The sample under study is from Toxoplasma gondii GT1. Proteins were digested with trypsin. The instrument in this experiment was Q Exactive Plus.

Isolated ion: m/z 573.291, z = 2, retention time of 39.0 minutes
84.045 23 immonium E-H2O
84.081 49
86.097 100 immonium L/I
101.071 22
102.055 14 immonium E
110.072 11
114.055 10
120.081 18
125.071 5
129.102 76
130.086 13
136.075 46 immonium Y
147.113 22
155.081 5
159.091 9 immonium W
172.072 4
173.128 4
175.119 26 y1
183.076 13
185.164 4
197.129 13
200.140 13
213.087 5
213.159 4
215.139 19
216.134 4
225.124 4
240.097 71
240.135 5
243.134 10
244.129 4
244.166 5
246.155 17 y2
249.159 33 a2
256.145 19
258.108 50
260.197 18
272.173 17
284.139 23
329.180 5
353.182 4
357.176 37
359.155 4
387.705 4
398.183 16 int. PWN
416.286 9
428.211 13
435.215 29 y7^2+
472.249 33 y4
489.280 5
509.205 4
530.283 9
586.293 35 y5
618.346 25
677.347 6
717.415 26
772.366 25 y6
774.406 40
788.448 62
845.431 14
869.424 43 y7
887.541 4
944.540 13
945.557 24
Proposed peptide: LYPWNPEAR
Match probability: 99%
Modifications: none
Formula: C54H76N14O14
Theoretical neutral mass: 1144.5665 Da
Intensity explained: 34%
Bonds covered: 6 of 8
Organism: Toxoplasma gondii
Order not fixed by the main ion series: L1-Y2, P6-E7